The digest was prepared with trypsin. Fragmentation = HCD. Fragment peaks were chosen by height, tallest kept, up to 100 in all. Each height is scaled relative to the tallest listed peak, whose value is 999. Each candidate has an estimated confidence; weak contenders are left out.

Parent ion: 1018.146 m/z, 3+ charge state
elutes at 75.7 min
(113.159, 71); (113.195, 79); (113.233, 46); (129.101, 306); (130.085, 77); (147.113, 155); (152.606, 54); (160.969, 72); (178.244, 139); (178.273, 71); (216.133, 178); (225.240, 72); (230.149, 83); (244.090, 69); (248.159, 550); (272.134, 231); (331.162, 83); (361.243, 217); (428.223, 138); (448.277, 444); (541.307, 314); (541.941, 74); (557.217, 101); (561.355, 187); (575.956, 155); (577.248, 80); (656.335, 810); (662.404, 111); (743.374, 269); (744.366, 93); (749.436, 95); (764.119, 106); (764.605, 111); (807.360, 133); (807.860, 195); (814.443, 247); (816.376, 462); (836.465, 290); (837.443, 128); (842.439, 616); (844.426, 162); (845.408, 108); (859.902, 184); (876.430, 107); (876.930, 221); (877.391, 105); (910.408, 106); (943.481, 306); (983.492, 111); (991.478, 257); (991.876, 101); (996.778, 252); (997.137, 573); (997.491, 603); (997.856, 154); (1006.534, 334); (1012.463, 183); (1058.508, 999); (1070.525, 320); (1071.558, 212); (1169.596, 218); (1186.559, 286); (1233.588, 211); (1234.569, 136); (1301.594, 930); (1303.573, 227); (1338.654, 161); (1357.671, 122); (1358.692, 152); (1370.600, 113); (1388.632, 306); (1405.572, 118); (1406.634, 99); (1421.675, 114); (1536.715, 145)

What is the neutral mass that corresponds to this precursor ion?
Take the m/z, subtract 1.00728, multiply what remains by 3, and you get 3051.416 Da.

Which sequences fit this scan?
RDGVLDSVTDQDSKDSTYSM[+15.9949]SSTLSLTK
Assignment confidence: 0.99

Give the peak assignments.
1058.508: b(10)+ | 1301.594: b(12)+ | 656.335: b(6)+ | 842.439: b(8)+ | 248.159: y(2)+ | 816.376: b(15)++ | 448.277: y(4)+ | 1006.534: y(10)-CH4SO+ | 1070.525: y(10)+ | 541.307: b(5)+ | 943.481: b(9)+ | 1388.632: b(13)+ | 129.101: y(1)-H2O+ | 836.465: y(8)+ | 1186.559: b(11)+ | 743.374: b(7)+ | 814.443: a(8)+ | 272.134: b(2)+ | 876.930: y(16)++ isotope | 1169.596: y(11)-CH4SO+ | 361.243: y(3)+ | 1233.588: y(11)+ | 807.860: b(15)-NH3++ | 561.355: y(5)+ | 859.902: b(16)++ | 1012.463: precursor-NH3+++ | 216.133: SK internal | 147.113: y(1)+ | 1536.715: y(14)+ | 428.223: b(4)+ | 807.360: b(15)-H2O++ | 1357.671: y(13)-CH4SO+ | 1421.675: y(13)+ | 1370.600: b(13)-H2O+ | 983.492: y(9)+ | 662.404: y(6)+ | 876.430: y(16)++ | 910.408: b(17)++ | 749.436: y(7)+ | 331.162: DSK internal | 230.149: y(2)-H2O+ | 130.085: y(1)-NH3+ | 244.090: DQ internal

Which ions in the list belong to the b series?
b2, b4, b5, b6, b7, b8, b9, b10, b11, b12, b13, b15, b16 and b17.

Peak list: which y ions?
y1, y2, y3, y4, y5, y6, y7, y8, y9, y10, y11, y13, y14 and y16.

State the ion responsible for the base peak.
It is b(10)+ at m/z 1058.508: the first 10 residues (RDGVLDSVTD), charge 1+.